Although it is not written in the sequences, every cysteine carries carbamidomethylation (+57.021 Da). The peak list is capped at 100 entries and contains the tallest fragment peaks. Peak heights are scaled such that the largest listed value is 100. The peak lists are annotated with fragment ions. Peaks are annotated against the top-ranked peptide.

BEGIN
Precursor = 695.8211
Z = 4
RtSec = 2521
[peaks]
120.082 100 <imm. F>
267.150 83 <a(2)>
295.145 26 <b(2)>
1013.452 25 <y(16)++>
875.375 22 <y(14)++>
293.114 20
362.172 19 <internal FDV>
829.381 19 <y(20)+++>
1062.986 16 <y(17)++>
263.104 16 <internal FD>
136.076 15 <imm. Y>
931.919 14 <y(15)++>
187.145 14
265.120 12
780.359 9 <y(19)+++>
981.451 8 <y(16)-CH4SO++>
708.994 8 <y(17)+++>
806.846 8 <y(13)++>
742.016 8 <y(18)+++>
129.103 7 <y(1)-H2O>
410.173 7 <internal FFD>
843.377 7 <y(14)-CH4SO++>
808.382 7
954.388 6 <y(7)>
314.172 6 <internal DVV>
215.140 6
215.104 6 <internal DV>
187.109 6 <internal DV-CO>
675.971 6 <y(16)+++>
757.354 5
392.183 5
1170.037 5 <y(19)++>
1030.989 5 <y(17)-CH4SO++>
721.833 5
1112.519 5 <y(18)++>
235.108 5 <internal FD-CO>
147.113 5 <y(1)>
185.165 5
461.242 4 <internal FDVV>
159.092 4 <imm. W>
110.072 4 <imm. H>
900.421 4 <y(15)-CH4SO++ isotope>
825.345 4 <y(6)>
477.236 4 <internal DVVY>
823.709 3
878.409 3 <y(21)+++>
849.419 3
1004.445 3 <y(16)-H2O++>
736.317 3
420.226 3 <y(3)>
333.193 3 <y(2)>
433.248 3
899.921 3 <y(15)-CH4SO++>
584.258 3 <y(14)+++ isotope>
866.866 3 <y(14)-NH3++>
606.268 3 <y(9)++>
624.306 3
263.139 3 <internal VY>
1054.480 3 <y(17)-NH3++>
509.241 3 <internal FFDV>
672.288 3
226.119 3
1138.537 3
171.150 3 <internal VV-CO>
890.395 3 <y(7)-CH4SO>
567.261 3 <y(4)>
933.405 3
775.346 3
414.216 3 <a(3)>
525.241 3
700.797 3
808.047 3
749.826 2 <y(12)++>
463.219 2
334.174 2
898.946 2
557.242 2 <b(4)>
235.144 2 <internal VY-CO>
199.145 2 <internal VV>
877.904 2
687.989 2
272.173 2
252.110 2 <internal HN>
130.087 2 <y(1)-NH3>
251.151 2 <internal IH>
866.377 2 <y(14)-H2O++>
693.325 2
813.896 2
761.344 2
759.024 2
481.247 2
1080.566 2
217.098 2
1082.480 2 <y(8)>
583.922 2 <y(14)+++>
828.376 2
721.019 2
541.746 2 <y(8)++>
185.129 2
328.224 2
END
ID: FFFDVVYIHNGTEEKEEEM(ox)SWK
How sure: 99%
PTMs: oxidation on M19
Precursor error: +2.8 ppm
Source protein: BRISC and BRCA1-A complex member 1 (BABAM1, Q9NWV8)
Position in protein: 241-262
Order not shown by the fragments: G11-E13

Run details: The specimen is from Homo sapiens. The data were collected using HCD fragmentation.